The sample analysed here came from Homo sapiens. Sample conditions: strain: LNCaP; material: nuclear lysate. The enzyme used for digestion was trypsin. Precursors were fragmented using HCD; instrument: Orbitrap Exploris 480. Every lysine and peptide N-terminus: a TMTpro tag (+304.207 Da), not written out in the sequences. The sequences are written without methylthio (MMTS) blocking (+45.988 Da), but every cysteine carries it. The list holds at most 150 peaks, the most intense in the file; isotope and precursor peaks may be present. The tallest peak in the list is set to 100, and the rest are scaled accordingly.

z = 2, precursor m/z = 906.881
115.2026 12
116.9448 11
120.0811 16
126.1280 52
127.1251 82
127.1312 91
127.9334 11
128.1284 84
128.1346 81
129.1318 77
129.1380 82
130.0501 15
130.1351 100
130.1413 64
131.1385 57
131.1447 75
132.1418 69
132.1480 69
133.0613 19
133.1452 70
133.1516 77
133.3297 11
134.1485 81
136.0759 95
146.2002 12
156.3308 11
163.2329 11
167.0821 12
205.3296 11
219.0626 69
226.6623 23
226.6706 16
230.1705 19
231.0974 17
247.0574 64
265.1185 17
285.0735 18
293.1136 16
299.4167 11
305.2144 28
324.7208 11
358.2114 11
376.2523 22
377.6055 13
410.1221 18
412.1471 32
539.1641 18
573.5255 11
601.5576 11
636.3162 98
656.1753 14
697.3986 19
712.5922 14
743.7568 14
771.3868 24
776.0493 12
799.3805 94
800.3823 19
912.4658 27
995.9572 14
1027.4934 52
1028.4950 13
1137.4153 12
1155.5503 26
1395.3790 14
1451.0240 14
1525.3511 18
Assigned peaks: 636.3162 b3, 799.3805 b4, 912.4658 b5, 1027.4934 b6, 1155.5503 b7, 231.0974 y2-H2O, 771.3868 a4, 410.1221 PCY internal, 539.1641 PCYE internal, 136.0759 imm. Y, 305.2144 tag ion, 126.1280 tag reporter, 127.1251 tag reporter, 127.1312 tag reporter, 128.1284 tag reporter, 128.1346 tag reporter, 129.1318 tag reporter, 129.1380 tag reporter, 130.1351 tag reporter, 130.1413 tag reporter, 131.1385 tag reporter, 131.1447 tag reporter, 132.1418 tag reporter, 132.1480 tag reporter, 133.1452 tag reporter, 133.1516 tag reporter, 134.1485 tag reporter, 800.3823 b4 isotope, 1028.4950 b6 isotope
Potential peptides:
1. TDDYLDQPCYET (0.75)
2. something else (0.25)
Precursor neutral mass: 1811.747 Da